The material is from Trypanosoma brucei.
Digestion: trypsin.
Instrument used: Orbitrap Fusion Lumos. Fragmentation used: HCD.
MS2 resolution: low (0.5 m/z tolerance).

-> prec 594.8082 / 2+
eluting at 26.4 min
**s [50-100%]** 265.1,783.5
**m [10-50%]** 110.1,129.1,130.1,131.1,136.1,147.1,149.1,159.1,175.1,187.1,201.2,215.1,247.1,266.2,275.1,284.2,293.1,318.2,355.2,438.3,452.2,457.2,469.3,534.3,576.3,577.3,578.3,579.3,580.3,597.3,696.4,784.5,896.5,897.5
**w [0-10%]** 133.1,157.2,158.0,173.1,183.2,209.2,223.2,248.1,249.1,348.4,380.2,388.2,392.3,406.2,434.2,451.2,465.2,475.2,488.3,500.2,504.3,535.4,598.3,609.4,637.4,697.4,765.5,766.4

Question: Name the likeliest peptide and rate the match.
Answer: EYLSVQNAHK
Est. probability: 0.99

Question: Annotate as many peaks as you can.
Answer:
265.1,a2
783.5,y7
136.1,immonium Y
293.1,b2
896.5,y8
284.2,y2
129.1,y1-H2O
784.5,y7 M+1
110.1,immonium H
355.2,y3
696.4,y6
597.3,y5
275.1,b2-H2O
580.3,y5-NH3
469.3,y4
897.5,y8 M+1
147.1,y1
452.2,y4-NH3
766.4,y7-NH3
392.3,y7++
475.2,b4-H2O
465.2,a4
598.3,y5 M+1
765.5,y7-H2O
406.2,b3
697.4,y6 M+1
388.2,b3-H2O
451.2,y4-H2O